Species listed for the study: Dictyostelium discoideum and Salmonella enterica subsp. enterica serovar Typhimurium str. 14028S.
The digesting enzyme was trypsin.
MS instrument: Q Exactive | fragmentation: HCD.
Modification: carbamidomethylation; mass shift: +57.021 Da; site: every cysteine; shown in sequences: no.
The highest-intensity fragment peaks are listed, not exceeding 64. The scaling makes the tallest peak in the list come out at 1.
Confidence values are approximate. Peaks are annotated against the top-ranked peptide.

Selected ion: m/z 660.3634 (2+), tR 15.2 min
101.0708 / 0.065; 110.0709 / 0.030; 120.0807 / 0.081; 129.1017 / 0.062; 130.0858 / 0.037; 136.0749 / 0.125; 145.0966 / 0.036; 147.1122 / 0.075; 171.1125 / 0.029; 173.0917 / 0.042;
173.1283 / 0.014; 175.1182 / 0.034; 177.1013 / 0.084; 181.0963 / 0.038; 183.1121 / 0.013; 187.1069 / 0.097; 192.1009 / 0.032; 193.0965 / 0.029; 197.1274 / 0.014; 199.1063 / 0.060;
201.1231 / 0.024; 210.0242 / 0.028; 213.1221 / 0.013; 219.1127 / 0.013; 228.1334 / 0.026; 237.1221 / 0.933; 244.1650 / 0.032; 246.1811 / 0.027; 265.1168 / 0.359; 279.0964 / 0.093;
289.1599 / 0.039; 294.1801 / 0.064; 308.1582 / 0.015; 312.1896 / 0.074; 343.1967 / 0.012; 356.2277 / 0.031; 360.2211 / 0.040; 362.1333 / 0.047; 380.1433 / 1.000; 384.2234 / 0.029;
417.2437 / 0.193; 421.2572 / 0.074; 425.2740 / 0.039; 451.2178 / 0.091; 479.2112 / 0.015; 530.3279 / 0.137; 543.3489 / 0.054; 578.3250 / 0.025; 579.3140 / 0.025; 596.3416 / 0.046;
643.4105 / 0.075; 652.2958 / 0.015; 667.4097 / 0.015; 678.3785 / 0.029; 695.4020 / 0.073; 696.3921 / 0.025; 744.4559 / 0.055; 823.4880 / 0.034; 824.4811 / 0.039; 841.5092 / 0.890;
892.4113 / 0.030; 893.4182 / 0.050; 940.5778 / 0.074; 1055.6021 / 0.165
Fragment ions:
129.1017 y1-H2O
130.0858 y1-NH3
136.0749 immonium Y
147.1122 y1
171.1125 int(IG)
181.0963 int(PT-H2O)
197.1274 int(VP)
199.1063 int(PT)
237.1221 a2
246.1811 y2
265.1168 b2
279.0964 int(YD)
294.1801 int(PTI-H2O)
312.1896 int(PTI)
343.1967 y3-NH3
360.2211 y3
362.1333 b3-H2O
380.1433 b3
384.2234 int(IGNV)
417.2437 y4
421.2572 y8(2+)
425.2740 int(PTII)
451.2178 a4
479.2112 b4
530.3279 y5
596.3416 int(PTIIGN)
643.4105 y6
744.4559 y7
824.4811 y8-NH3
841.5092 y8
940.5778 y9
1055.6021 y10
Candidate sequences:
- TYDVPTIIGNVK - 99%
PTMs: none
Elemental formula: C60H98N14O19
Calculated monoisotopic mass: 1318.7133 Da
Precursor mass error: -0.8 ppm
Explained intensity: 81%
Bonds covered: 10 of 11
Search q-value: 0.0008
Taxon: Dictyostelium discoideum
Stretches of unproven order: T1-Y2